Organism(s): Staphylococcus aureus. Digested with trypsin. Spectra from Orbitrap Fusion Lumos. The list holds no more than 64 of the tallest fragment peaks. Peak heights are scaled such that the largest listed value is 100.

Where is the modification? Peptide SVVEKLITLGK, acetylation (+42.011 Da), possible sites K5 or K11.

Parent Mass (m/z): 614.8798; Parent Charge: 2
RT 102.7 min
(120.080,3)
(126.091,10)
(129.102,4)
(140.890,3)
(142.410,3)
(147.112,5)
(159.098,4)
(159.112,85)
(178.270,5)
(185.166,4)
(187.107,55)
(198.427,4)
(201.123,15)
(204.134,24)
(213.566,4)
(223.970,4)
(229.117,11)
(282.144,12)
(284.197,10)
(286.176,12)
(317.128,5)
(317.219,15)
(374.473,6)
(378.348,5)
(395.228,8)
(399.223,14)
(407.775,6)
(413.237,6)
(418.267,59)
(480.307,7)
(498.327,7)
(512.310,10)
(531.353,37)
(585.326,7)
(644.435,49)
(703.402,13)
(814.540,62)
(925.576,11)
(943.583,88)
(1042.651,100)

Putting the modification on K5 matches y4 at 418.267, y5 at 531.353 and y6 at 644.435; putting it on K11 does not. Modification site K5, peptide SVVEK(ac)LITLGK.

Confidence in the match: highly likely, 90%
Marked peaks: imm. K(ac)-NH3 = 126.091, y1-H2O = 129.102, y1 = 147.112, a2 = 159.112, b2 = 187.107, int. VE-CO = 201.123, y2 = 204.134, int. VE = 229.117, int. K(ac)L = 284.197, b3 = 286.176, y3 = 317.219, int. EK(ac)L-H2O = 395.228, int. VEK(ac) = 399.223, y7^2 = 407.775, int. EK(ac)L = 413.237, y4 = 418.267, int. K(ac)LIT = 498.327, int. VEK(ac)L = 512.310, y5 = 531.353, b5 = 585.326, y6 = 644.435, y7 = 814.540, y8-H2O = 925.576, y8 = 943.583, y9 = 1042.651